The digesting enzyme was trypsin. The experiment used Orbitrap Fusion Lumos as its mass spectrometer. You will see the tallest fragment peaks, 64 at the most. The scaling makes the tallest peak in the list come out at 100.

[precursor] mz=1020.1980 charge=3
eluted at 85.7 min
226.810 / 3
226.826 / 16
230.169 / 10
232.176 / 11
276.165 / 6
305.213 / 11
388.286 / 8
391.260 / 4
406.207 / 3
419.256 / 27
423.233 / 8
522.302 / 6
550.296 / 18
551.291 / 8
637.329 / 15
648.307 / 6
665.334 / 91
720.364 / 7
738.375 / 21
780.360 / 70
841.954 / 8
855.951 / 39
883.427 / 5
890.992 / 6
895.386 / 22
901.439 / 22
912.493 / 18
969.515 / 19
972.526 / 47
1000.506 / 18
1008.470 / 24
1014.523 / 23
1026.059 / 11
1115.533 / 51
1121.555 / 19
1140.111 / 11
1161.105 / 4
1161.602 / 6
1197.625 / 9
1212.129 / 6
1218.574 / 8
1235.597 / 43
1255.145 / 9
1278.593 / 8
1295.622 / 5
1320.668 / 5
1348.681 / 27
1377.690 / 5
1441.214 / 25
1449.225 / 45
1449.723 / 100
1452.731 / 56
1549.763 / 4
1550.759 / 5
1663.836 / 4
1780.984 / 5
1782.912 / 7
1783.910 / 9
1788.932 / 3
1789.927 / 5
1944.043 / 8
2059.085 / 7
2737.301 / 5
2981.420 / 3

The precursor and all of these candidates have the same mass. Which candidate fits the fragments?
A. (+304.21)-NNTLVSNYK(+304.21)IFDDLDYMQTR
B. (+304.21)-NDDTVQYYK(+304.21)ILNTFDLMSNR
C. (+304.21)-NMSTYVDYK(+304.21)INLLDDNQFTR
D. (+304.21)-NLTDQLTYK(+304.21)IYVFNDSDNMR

C = (+304.21)-NMSTYVDYK(+304.21)INLLDDNQFTR.

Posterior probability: 99%
Annotation: y2 at 276.17, whole tag at 305.21, a1 at 391.26, y3-NH3 at 406.21, b1 at 419.26, y3 at 423.23, a2 at 522.30, b2 at 550.30, y4 at 551.29, b3 at 637.33, y5-NH3 at 648.31, y5 at 665.33, b4-H2O at 720.36, b4 at 738.38, y6 at 780.36, b9++ at 855.95, b5-H2O at 883.43, y12++ at 890.99, y7 at 895.39, b5 at 901.44, b10++ at 912.49, b11++ at 969.52, y13++ at 972.53, b6 at 1000.51, y8 at 1008.47, parent-NH3+++ at 1014.52, b12++ at 1026.06, b7 at 1115.53, y9 at 1121.56, b14++ at 1140.11, y16++ at 1161.11, y16++ isotope at 1161.60, b15++ at 1197.63, y10-NH3 at 1218.57, y10 at 1235.60, y18++ at 1255.15, b8 at 1278.59, y19++ at 1320.67, y11 at 1348.68, y12 at 1780.98, y13 at 1944.04, y14 at 2059.09